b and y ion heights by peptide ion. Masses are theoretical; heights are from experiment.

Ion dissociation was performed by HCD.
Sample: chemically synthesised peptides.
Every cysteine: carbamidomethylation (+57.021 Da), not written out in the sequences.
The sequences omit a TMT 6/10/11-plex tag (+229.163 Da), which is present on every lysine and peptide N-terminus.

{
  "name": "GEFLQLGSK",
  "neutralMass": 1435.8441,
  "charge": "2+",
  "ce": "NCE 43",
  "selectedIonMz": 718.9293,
  "mz": [287.192, 376.276, 416.234, 463.308, 520.329, 563.303, 633.413, 676.387, 761.472, 804.445, 874.556, 917.529, 974.551, 1021.624, 1061.583, 1150.667],
  "intensity": [2800, 3601, 10000, 2100, 6899, 9102, 4500, 6499, 2100, 7598, 1300, 1899, 1100, 900, 400, 400],
  "ion": ["b1", "y1", "b2", "y2", "y3", "b3", "y4", "b4", "y5", "b5", "y6", "b6", "b7", "y7", "b8", "y8"]
}

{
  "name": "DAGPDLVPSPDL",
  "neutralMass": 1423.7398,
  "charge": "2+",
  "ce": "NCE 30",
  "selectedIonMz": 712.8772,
  "mz": [247.129, 344.182, 416.234, 431.214, 473.256, 528.266, 627.335, 685.335, 798.419, 897.488, 1081.573],
  "intensity": [400, 9702, 400, 900, 300, 5801, 300, 2500, 4500, 10000, 1100],
  "ion": ["y2", "y3", "b2", "y4", "b3", "y5", "y6", "b5", "b6", "b7", "b9"]
}

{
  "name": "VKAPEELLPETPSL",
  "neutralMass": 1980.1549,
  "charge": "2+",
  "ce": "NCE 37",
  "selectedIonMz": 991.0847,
  "mz": [132.102, 219.134, 316.187, 329.239, 417.234, 613.381, 643.330, 669.924, 686.497, 718.450, 756.414, 757.534, 782.971, 983.629, 1112.672, 1225.756, 1338.840],
  "intensity": [319, 2873, 10000, 958, 2766, 8192, 958, 3405, 3405, 106, 213, 3405, 319, 745, 2447, 2021, 1277],
  "ion": ["y1", "y2", "y3", "b1", "y4", "b7++", "y6", "b8++", "b2", "b9++", "y7", "b3", "b10++", "b5", "b6", "b7", "b8"]
}